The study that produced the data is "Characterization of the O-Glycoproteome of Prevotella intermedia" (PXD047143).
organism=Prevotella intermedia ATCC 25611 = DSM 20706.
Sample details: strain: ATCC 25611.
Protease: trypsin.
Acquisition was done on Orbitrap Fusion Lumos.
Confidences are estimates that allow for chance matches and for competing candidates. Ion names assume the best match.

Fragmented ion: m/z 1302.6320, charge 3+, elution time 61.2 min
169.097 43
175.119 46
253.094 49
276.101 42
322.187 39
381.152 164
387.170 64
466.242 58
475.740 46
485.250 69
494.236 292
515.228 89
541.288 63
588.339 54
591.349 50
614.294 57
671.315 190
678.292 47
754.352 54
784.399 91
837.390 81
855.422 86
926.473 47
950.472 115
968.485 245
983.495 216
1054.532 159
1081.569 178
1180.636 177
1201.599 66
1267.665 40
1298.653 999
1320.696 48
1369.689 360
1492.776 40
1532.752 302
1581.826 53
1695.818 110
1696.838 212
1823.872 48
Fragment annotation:
169.10  int(PA)
175.12  y1
253.09  b2
276.10  int(M(ox)Q)
322.19  y2
381.15  b4
387.17  int(PAAM(ox))
466.24  a5
475.74  b9-H2O++
485.25  y3
494.24  b5
515.23  int(PAAM(ox)Q)
541.29  b10++
588.34  int(PYTII)
614.29  y4
671.32  y5
678.29  int(PAAM(ox)QY)
754.35  b7
784.40  y6
837.39  b8-H2O
926.47  y8
950.47  b9-H2O
968.49  b9
983.50  y9
1054.53  y10
1081.57  b10
1180.64  b11
1201.60  y11
1267.67  b12
1298.65  y12
1320.70  b13-H2O
1369.69  y13
1492.78  b15-H2O
1532.75  y14
1581.83  b16
1695.82  y15
1823.87  y16
Best candidate: DHGALPYTIIVSATAADPAAM(ox)QYYAPFAGAAIGEYFR
Reliability: 99%
Modified residues: oxidation on M21
Molecular formula: C180H261N43O53S
Monoisotopic mass: 3904.8771 Da
Explained intensity: 93%
Bonds covered: 24 of 36
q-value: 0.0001
Species: Prevotella intermedia
Measured neutral mass: 3904.874 Da